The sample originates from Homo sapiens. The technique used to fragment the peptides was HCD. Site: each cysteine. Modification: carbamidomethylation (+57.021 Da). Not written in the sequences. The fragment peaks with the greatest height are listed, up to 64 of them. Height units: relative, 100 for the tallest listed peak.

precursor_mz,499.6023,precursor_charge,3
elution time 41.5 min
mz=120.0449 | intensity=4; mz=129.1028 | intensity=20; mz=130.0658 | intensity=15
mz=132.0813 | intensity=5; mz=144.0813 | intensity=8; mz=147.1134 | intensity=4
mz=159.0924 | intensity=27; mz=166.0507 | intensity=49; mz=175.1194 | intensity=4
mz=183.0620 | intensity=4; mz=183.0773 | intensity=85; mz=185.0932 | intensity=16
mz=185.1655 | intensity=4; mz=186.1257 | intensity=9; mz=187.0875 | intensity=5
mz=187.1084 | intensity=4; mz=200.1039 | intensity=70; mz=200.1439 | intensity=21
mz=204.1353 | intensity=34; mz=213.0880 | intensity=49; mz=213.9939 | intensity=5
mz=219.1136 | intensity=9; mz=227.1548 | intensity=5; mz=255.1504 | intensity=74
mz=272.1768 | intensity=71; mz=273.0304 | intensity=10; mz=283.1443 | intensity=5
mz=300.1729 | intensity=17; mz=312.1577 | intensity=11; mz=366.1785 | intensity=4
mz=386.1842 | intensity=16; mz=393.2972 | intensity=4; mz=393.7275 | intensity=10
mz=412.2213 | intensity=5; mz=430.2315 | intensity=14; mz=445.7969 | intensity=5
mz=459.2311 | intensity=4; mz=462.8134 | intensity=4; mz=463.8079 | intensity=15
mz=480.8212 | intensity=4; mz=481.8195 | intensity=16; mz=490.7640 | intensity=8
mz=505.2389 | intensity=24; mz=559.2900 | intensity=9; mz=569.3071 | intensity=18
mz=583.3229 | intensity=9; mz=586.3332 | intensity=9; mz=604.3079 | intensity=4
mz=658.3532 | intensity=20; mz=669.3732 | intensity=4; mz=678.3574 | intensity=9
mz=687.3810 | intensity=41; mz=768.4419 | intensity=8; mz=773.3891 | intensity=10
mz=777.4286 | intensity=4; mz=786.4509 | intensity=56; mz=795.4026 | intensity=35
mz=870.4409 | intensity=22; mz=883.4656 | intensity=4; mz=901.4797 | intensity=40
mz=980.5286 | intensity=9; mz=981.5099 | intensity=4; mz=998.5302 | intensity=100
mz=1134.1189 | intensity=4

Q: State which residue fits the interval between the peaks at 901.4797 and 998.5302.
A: The separation is 97.0505, consistent with proline (P) at residue mass 97.0528.

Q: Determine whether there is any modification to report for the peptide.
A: No, none.

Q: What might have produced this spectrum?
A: AQWLPDVTRPEGK
Estimated confidence: 0.99

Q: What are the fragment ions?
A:
mz,ion
129.1028,y1-H2O
147.1134,y1
159.0924,imm. W
183.0773,b2-NH3
185.0932,internal PD-CO
186.1257,y2-H2O
187.1084,y2-NH3
200.1039,b2
204.1353,y2
213.0880,internal PD
272.1768,internal WL-CO
300.1729,internal WL
312.1577,internal PDV
386.1842,b3
393.7275,y7^2
412.2213,y4-H2O
430.2315,y4
490.7640,y9-H2O^2
569.3071,y5-NH3
586.3332,y5
669.3732,y6-H2O
687.3810,y6
768.4419,y7-H2O
786.4509,y7
883.4656,y8-H2O
901.4797,y8
980.5286,y9-H2O
981.5099,y9-NH3
998.5302,y9

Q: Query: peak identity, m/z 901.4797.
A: m/z 901.4797 corresponds to y8, i.e. the last 8 residues (DVTRPEGK), charge 1+.

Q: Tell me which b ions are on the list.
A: b2 and b3.

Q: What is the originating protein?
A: Histone-binding protein RBBP4 (RBBP4, Q09028), residues 47 to 59.

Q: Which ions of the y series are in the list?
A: y1, y2, y4, y5, y6, y7, y8 and y9.